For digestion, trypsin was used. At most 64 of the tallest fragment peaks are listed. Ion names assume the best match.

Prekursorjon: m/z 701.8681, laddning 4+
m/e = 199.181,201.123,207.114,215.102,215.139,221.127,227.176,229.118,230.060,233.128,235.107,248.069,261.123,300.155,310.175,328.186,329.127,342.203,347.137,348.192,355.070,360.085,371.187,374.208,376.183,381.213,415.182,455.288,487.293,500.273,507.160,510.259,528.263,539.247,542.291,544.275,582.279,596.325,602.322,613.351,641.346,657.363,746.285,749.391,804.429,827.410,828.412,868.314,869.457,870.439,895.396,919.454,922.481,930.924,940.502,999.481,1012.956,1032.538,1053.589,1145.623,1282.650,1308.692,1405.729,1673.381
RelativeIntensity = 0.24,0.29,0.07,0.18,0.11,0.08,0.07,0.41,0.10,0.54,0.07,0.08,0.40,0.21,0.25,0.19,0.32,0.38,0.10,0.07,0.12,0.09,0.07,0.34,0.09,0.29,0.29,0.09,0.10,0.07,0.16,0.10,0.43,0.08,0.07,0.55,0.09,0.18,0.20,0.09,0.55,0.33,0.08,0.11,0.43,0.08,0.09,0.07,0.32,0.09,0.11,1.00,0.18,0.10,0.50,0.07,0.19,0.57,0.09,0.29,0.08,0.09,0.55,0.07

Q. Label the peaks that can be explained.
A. 310.175 [y2 +YK], 381.213 [y3 +A], 544.275 [y4 +Y], 657.363 [y5 +I], 804.429 [y6 +F], 919.454 [y7 +D], 1032.538 [y8 +I], 1145.623 [y9 +L], 1308.692 [y10 +Y], 1405.729 [y11 +P], 300.155 [b3 +LGE], 415.182 [b4 +D], 528.263 [b5 +I], 641.346 [b6 +I], 869.457 [b8 +LD], 940.502 [b9 +A], 1053.589 [b10 +I], 510.259 [b5-H2O], 922.481 [b9-H2O], 1282.650 [b12-H2O], 500.273 [a5], 613.351 [a6], 199.181 [internal II-CO], 201.123 [internal DI-CO], 207.114 [internal YA-CO], 227.176 [internal II], 229.118 [internal DI], 230.060 [internal C(cam)S-H2O], 233.128 [internal PY-CO], 235.107 [internal YA], 248.069 [internal C(cam)S], 261.123 [internal PY], 329.127 [internal C(cam)SV-H2O], 342.203 [internal DII], 347.137 [internal C(cam)SV], 348.192 [internal IYA], 374.208 [internal PYL], 455.288 [internal DIIL], 487.293 [internal PYLI], 539.247 [internal DFIY], 602.322 [internal PYLID], 749.391 [internal PYLIDF]

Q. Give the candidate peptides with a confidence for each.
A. LGEDIILDAIC(cam)SVPYLIDFIYAYK
Confidence: 99%